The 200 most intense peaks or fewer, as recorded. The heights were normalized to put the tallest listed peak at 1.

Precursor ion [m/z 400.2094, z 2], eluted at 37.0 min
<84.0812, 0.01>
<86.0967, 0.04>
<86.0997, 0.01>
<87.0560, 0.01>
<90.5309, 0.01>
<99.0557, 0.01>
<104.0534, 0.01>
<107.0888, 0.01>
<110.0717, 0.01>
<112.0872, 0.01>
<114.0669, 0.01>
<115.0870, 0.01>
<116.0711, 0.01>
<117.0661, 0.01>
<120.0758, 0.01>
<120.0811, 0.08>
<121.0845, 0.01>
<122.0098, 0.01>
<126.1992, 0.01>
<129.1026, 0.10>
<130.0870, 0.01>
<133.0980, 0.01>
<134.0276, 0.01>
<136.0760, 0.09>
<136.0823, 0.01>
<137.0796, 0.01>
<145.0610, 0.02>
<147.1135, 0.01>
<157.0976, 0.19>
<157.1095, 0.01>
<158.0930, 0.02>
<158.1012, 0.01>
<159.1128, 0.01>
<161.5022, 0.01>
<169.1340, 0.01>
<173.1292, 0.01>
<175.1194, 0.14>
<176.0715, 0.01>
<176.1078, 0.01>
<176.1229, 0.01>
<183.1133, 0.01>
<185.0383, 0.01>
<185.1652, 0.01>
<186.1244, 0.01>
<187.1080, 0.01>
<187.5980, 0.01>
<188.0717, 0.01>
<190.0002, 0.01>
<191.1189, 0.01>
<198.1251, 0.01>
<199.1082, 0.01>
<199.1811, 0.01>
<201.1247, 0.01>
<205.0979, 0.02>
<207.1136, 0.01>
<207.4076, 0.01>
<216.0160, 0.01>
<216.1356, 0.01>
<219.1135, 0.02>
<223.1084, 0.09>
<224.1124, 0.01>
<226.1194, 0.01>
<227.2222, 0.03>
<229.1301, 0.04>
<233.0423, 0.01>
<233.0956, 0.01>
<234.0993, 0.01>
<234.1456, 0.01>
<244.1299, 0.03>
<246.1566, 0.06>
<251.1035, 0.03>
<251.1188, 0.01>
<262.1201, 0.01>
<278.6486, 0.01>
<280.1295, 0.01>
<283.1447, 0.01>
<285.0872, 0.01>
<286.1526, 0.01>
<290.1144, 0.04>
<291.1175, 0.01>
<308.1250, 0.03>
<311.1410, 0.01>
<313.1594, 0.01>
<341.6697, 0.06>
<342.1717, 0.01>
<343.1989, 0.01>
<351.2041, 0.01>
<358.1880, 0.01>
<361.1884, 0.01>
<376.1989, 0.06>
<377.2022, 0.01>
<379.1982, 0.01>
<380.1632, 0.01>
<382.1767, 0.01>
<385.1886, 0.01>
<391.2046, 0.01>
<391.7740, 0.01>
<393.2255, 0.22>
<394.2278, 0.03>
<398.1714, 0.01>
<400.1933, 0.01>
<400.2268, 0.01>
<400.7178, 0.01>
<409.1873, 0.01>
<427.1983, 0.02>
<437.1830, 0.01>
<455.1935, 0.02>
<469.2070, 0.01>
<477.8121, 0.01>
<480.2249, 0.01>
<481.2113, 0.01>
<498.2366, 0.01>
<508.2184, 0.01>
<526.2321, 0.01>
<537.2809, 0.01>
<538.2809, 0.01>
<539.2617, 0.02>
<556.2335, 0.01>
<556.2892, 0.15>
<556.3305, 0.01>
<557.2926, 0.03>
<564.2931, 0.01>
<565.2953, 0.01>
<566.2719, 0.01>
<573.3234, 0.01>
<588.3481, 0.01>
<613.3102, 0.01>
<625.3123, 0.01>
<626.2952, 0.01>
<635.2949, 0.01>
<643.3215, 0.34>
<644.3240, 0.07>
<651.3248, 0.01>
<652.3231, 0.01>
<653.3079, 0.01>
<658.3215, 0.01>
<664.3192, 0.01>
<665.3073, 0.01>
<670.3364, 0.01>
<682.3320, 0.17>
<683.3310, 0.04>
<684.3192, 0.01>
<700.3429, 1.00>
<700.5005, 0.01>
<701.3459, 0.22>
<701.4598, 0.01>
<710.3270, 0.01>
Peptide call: VGSYFAR
Confidence in the match: very strong
Formula: C37H54N10O10; Precursor error: +2.3 ppm; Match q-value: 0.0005; Observed mass: 798.404 Da; Residues whose order the peaks leave open: none
Ion assignments:
175.12  y1
246.16  y2
393.23  y3
556.29  y4
278.65  y4^2+
643.32  y5
700.34  y6
157.10  b2
244.13  b3
157.11  y1-H2O
158.09  y1-NH3
229.13  y2-NH3
376.20  y3-NH3
538.28  y4-H2O
539.26  y4-NH3
625.31  y5-H2O
626.30  y5-NH3
313.16  y5-H2O^2+
682.33  y6-H2O
341.67  y6-H2O^2+
226.12  b3-H2O
129.10  a2
216.14  a3
391.20  precursor-H2O^2+
117.07  internal GS-CO
145.06  internal GS
191.12  internal FA-CO
219.11  internal FA
223.11  internal SY-CO
251.10  internal SY
283.14  internal YF-CO
290.11  internal GSY-H2O
308.13  internal GSY
311.14  internal YF
380.16  internal SYF-H2O
382.18  internal YFA
398.17  internal SYF
455.19  internal GSYF
469.21  internal SYFA
112.09  immonium R-NH3
120.08  immonium F
136.08  immonium Y
121.08  immonium F 13C
137.08  immonium Y 13C
158.10  b2 13C
176.12  y1 13C
224.11  internal SY-CO 13C
291.12  internal GSY-H2O 13C
342.17  y6-H2O^2+ 13C
377.20  y3-NH3 13C
394.23  y3 13C
557.29  y4 13C
644.32  y5 13C
683.33  y6-H2O 13C
701.35  y6 13C

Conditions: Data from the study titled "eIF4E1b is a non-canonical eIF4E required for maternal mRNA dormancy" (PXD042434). Sample from Danio rerio. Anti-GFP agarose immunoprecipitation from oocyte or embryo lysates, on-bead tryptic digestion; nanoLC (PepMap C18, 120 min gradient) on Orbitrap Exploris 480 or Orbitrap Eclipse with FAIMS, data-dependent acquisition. Proteins were subjected to digestion with trypsin. Acquired with HCD fragmentation.